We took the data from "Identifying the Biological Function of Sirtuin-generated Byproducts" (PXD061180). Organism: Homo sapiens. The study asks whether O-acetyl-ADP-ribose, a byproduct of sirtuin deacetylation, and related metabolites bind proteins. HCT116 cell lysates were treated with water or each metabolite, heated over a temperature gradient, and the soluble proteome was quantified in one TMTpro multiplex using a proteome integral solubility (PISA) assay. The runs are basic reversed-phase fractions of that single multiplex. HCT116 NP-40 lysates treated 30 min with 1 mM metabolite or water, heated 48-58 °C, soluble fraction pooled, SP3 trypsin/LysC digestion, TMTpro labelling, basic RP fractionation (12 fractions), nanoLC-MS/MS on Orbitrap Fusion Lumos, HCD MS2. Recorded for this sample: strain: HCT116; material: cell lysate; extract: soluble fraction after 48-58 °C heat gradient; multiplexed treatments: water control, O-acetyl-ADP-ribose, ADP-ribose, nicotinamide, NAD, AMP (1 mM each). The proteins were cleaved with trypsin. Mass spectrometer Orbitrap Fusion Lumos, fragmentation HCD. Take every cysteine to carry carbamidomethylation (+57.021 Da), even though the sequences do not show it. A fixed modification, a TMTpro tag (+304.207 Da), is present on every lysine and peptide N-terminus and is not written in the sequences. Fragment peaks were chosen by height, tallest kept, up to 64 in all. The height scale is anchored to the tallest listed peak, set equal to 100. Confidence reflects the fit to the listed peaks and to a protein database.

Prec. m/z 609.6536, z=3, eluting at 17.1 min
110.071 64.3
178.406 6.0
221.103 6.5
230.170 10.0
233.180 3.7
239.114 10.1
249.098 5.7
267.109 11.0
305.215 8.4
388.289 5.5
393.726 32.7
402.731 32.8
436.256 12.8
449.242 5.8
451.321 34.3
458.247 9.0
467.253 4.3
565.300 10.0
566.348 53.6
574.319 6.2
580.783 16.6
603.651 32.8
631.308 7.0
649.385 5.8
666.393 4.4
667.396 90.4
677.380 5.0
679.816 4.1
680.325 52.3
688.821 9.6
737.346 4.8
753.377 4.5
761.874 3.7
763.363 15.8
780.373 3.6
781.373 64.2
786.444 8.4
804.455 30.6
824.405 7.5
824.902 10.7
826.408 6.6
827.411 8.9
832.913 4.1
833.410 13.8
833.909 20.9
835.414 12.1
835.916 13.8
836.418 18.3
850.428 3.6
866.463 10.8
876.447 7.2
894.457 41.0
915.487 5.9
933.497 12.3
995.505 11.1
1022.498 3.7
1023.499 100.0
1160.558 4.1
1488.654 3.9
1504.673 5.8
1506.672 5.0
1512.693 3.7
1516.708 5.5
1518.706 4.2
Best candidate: MEDTLEHTDK - high, 99%
PTMs: only the fixed ones | Formula: C65[13C]14H129N15[15N]4O27S | Theoretical neutral mass: 1825.9377 Da | Explained intensity: 80% | Bond coverage: 9 of 9 | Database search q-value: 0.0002 | Organism: Homo sapiens | Precursor neutral mass: 1825.939 Da | Residues the ladder does not order: none
Identified fragments:
| m/z | ion |
|---|---|
| 451.321 | y_1+ |
| 566.348 | y_2+ |
| 667.396 | y_3+ |
| 804.455 | y_4+ |
| 402.731 | y_4++ |
| 933.497 | y_5+ |
| 467.253 | y_5++ |
| 574.319 | y_7++ |
| 436.256 | b_1+ |
| 565.300 | b_2+ |
| 680.325 | b_3+ |
| 781.373 | b_4+ |
| 894.457 | b_5+ |
| 1023.499 | b_6+ |
| 1160.558 | b_7+ |
| 580.783 | b_7++ |
| 631.308 | b_8++ |
| 688.821 | b_9++ |
| 649.385 | y_3-H2O+ |
| 786.444 | y_4-H2O+ |
| 393.726 | y_4-H2O++ |
| 915.487 | y_5-H2O+ |
| 458.247 | y_5-H2O++ |
| 763.363 | b_4-H2O+ |
| 876.447 | b_5-H2O+ |
| 679.816 | b_9-H2O++ |
| 753.377 | a_4+ |
| 866.463 | a_5+ |
| 995.505 | a_6+ |
| 603.651 | p-H2O+++ |
| 221.103 | int HT-H2O |
| 239.114 | int HT |
| 249.098 | int EH-H2O |
| 267.109 | int EH |
| 110.071 | imm(H) |
| 305.215 | tag ion |